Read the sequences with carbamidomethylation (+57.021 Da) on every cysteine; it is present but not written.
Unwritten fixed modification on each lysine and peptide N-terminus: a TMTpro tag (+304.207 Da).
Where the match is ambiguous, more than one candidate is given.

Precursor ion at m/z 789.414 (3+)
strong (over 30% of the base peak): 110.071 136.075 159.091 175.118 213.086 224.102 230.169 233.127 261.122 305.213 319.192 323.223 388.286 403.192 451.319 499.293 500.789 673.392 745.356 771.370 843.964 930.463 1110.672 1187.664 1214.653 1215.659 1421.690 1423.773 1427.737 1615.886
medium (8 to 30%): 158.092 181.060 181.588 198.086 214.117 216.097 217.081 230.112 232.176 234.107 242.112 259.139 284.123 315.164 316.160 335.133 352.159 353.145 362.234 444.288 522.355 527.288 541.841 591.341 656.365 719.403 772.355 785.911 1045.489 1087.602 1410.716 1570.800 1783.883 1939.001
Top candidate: SQASKPTYGSAPYWTN
Chance of being right: 90%
Lower-ranked matches: none
Elemental formula: C95[13C]14H162N22[15N]4O32; Calculated monoisotopic mass: 2365.2200 Da; Explained intensity: 19%; Cleavages seen: 5 of 15; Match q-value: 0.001; Stretches of unproven order: S1-A3, S4-K5, P6-S10, P12-W14, T15-N16
Peak identities: imm W 159.091; intact tag 305.213; b5 1110.672; b10 1615.886; imm Y 136.075; b11(2+) 843.964; y2-H2O 216.097; y2 234.107; y2-NH3 217.081; b3 591.341

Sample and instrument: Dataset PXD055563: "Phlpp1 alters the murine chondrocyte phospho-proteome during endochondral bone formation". The analysed material came from Mus musculus. Sample details: material: chondrocytes; extract: total protein (unenriched); fraction: 11. Digest: trypsin. Spectrometer: Orbitrap Fusion Lumos.